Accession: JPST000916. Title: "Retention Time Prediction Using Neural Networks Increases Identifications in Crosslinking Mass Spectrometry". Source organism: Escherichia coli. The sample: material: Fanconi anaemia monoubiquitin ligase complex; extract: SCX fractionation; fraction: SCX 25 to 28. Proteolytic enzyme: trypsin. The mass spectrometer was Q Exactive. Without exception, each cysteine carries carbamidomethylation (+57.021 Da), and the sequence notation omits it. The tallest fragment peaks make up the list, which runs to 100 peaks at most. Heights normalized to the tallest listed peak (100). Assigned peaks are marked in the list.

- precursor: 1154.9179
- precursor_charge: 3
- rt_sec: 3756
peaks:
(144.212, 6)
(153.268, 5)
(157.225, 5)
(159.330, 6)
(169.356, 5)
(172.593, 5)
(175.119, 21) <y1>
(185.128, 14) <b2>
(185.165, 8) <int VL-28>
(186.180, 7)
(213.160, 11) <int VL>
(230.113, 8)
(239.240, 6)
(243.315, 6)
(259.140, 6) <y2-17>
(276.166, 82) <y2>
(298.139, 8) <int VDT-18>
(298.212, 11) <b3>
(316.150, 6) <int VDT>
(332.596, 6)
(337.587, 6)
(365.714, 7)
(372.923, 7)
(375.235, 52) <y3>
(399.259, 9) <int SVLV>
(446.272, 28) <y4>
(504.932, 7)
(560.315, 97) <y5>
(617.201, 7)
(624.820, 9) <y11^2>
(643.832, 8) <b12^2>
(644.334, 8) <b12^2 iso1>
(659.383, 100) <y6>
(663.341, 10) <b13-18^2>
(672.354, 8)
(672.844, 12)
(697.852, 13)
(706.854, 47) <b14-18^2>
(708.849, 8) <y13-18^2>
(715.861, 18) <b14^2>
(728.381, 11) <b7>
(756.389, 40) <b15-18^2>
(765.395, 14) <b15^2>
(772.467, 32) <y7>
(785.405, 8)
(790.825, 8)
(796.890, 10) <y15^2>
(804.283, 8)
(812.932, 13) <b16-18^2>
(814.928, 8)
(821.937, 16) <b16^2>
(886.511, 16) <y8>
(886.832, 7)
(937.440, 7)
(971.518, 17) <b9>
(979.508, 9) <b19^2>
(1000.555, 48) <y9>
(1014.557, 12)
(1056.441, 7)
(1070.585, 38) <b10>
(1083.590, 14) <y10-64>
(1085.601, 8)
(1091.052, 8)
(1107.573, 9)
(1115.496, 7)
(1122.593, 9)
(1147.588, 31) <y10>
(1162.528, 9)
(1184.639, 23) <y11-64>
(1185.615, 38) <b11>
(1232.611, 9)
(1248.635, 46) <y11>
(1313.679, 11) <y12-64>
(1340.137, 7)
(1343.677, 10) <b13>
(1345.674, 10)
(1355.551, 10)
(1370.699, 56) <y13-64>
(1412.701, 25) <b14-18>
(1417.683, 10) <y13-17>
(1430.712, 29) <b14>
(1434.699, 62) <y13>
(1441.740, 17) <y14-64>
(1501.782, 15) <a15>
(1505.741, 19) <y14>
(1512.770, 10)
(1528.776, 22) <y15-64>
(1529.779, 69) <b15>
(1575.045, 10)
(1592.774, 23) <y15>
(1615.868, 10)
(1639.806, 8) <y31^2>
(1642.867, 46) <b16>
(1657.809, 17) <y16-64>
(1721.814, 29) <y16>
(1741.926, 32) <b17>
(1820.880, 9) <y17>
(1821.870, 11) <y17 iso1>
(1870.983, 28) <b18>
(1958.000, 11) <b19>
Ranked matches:
* ALIEDSVSRVDTGSVLVESAGETM[Oxidation]NNIVNAVTR, very high
Mods: oxidation on M24
Formula: C143H244N42O55S
Matched intensity: 83%
Backbone bonds with an ion: 26 of 32
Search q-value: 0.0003
From protein: Methyl-accepting chemotaxis protein II (tar, P07017)
Protein's organism: Escherichia coli
Order not fixed by the main ion series: A1-L2, E4-V7, S8-R9, G21-E22